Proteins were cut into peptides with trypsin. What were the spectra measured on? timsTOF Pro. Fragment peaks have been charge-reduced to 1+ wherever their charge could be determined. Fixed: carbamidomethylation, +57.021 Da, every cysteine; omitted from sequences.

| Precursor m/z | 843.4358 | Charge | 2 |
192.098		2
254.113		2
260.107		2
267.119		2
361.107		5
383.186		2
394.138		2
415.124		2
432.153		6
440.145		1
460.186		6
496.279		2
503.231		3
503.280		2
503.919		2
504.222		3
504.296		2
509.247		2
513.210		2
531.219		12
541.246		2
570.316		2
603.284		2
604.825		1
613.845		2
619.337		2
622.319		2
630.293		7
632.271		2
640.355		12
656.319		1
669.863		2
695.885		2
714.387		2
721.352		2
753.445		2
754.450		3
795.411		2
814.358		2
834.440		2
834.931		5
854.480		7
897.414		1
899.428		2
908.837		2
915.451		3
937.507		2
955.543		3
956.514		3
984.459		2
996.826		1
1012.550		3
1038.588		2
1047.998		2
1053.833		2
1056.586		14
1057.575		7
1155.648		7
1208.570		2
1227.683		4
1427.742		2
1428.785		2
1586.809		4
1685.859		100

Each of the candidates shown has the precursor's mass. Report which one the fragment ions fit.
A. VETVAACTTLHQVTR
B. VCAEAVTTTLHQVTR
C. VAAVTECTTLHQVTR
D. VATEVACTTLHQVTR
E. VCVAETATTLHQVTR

VCAEAVTTTLHQVTR (B).

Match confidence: high, 99%
Annotated peaks: y5 = 640.355; y6 +L = 753.445; y7 +T = 854.480; y8 +T = 955.543; y9 +T = 1056.586; y10 +V = 1155.648; y11^2 +A = 613.845; y14 +CAE = 1586.809; b2 +VC = 260.107; b4 +AE = 460.186; b5 +A = 531.219; b6 +V = 630.293; b12^2 = 656.319; y8-H2O = 937.507; y9-H2O = 1038.588; y12-NH3^2 = 669.863; b5-H2O = 513.210; a5 = 503.231; parent-H2O^2 = 834.440; parent-NH3^2 = 834.931; parent = 1685.859; internal-CAEA = 432.153